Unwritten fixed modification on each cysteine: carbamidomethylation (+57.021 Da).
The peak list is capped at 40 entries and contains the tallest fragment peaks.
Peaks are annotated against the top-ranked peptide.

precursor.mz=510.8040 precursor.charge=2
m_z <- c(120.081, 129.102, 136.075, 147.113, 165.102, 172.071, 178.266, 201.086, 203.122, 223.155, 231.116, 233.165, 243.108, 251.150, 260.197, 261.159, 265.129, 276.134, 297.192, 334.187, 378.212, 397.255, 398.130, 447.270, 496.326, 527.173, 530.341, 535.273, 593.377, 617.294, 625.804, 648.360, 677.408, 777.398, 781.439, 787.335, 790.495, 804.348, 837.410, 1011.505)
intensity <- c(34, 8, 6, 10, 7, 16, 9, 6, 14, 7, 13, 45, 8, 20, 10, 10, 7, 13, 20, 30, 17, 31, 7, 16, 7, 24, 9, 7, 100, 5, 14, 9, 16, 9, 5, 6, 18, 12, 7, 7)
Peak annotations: 120.08 is imm. F | 203.12 is a2 | 231.12 is b2 | 530.34 is y5 | 677.41 is y6 | 790.50 is y7
Top hit: VMLFGLGKR 90%
Modifications: none
Chemical formula: C47H81N13O10S
Intensity explained: 17%
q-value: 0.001
Protein: Cytochrome P450 1A2 (Cyp1a2, P00186)
Protein's organism: Mus musculus
Measured neutral mass: 1019.593 Da
Probably co-isolated: LFQEDNGMPVHLK (3+, m/z 509.92): 147.11 is y1 | 260.20 is y2 | 261.16 is b2 | 397.26 is y3 | 496.33 is y4 | 593.38 is y5 | 781.44 is y7 | 804.35 is b7

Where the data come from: Organism(s): Mus musculus. Recorded for this sample: material: liver; time: adult; extract: 80S ribosome (monosome) proteins. The enzyme used for digestion was trypsin. For these measurements the instrument was Orbitrap Fusion Lumos and fragmentation was done by HCD.